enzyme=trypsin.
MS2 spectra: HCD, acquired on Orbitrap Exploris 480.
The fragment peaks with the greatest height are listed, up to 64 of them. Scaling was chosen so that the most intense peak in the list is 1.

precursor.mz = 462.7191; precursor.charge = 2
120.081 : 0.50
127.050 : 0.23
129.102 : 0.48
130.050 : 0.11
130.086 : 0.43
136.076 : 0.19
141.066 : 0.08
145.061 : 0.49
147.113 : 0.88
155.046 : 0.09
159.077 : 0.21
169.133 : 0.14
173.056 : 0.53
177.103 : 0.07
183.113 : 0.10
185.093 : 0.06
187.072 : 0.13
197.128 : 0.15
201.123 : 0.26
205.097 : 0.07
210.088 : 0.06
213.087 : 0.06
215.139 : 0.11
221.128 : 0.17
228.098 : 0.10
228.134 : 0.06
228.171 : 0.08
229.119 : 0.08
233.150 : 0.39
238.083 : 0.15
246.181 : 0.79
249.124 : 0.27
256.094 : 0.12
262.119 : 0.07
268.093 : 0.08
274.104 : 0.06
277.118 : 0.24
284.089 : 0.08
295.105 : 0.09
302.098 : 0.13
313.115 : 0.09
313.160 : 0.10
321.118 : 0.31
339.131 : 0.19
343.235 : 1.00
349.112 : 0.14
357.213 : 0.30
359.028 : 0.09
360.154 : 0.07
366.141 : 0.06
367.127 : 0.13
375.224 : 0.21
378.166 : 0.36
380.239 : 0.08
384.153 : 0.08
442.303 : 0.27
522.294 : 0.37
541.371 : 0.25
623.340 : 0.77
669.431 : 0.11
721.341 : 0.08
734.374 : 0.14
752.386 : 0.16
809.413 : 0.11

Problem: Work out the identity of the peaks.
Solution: {"F immonium": 120.081, "y1-H2O": 129.102, "y1-NH3": 130.086, "a2": 145.061, "y1": 147.113, "b2-H2O": 155.046, "GE-CO internal": 159.077, "b2": 173.056, "GE internal": 187.072, "EV-CO internal": 201.123, "TF-CO internal": 221.128, "y2-H2O": 228.171, "EV internal": 229.119, "y2": 246.181, "TF internal": 249.124, "a3": 274.104, "FE internal": 277.118, "b3-H2O": 284.089, "b3": 302.098, "y3-H2O": 357.213, "ETF-H2O internal": 360.154, "y3": 375.224, "ETF internal": 378.166, "y4": 522.294, "y5": 623.340, "y6-H2O": 734.374, "y6": 752.386}

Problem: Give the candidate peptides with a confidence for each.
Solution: DGETFEVK
Match confidence: confident, 99%
Next best: none

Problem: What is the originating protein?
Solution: Methanethiol oxidase (SELENBP1, Q13228), residues 167 to 174.